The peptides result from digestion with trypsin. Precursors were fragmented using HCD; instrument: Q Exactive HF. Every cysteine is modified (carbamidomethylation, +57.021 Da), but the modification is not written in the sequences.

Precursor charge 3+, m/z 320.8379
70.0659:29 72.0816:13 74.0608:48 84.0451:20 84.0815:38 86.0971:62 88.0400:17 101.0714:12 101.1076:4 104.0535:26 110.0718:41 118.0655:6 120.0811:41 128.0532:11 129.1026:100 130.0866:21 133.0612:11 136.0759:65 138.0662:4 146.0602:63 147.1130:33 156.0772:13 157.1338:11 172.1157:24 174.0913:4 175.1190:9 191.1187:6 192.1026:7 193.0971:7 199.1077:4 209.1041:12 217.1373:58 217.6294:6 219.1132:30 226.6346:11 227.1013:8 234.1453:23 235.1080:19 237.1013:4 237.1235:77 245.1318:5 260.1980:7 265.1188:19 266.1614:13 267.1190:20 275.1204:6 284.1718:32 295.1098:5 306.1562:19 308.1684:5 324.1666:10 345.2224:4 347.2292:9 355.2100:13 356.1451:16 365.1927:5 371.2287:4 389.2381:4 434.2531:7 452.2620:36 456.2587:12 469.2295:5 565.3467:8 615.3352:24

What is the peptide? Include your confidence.
TYMLPAHK
ID confidence: very high

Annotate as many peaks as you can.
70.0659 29 imm P
72.0816 13 ?
74.0608 48 y1²⁺
84.0451 20 ?
84.0815 38 imm K-NH3
86.0971 62 imm L/I
88.0400 17 ?
101.0714 12 ?
101.1076 4 imm K
104.0535 26 imm M
110.0718 41 imm H
118.0655 6 ?
120.0811 41 ?
128.0532 11 ?
129.1026 100 y1-H2O
130.0866 21 y1-NH3
133.0612 11 ?
136.0759 65 imm Y
138.0662 4 ?
146.0602 63 ?
147.1130 33 y1
156.0772 13 ?
157.1338 11 ?
172.1157 24 ?
174.0913 4 ?
175.1190 9 ?
191.1187 6 ?
192.1026 7 ?
193.0971 7 ?
199.1077 4 ?
209.1041 12 AH internal
217.1373 58 ML-CO internal
217.6294 6 ?
219.1132 30 ?
226.6346 11 y4²⁺
227.1013 8 ?
234.1453 23 ?
235.1080 19 ?
237.1013 4 ?
237.1235 77 a2
245.1318 5 ML internal
260.1980 7 ?
265.1188 19 b2
266.1614 13 y2-H2O
267.1190 20 YM-CO internal
275.1204 6 ?
284.1718 32 y2
295.1098 5 YM internal
306.1562 19 PAH internal
308.1684 5 ?
324.1666 10 ?
345.2224 4 ?
347.2292 9 ?
355.2100 13 y3
356.1451 16 ?
365.1927 5 ?
371.2287 4 ?
389.2381 4 ?
434.2531 7 y4-H2O
452.2620 36 y4
456.2587 12 ?
469.2295 5 ?
565.3467 8 y5
615.3352 24 ?

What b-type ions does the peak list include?
b2.

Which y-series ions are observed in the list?
y1, y2, y3, y4 and y5.

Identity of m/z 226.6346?
At m/z 226.6346: y4²⁺, corresponding to the last 4 residues (PAHK), charge 2+.